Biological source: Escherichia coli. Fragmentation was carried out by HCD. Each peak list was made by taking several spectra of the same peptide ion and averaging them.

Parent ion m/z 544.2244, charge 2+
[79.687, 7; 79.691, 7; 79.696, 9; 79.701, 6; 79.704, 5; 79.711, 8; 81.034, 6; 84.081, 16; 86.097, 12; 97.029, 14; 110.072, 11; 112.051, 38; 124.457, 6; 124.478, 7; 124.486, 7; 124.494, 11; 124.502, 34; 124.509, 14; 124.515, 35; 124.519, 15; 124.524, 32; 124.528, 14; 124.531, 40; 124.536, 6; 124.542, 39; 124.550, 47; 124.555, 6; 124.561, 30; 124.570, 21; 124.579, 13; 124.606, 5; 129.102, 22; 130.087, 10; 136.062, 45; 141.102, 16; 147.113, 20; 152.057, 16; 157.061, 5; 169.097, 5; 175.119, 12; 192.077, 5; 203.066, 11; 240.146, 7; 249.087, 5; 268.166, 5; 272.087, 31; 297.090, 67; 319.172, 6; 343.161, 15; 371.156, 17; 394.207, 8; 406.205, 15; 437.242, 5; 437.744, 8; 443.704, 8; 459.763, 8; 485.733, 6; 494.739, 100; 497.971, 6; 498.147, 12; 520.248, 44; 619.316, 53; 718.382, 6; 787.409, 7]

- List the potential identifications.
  {"SDS[+79.9663]VVNSGSR": "probable"}

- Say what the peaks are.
  175.12 → y(1) +R
319.17 → y(3) +GS
406.21 → y(4) +S
520.25 → y(5) +N
619.32 → y(6) +V
718.38 → y(7) +V
203.07 → b(2) +SD
787.41 → y(8)-98
394.21 → y(8)-98^2+
272.09 → b(3)-98
371.16 → b(4)-98

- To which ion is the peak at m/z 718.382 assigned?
  m/z 718.382 is assigned as y(7), that is, the last 7 residues (VVNSGSR), charge 1+.

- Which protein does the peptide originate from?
  2-hydroxy-6-oxononadienedioate/2-hydroxy-6-oxononatrienedioate hydrolase (mhpC, P77044), residues 79 to 88.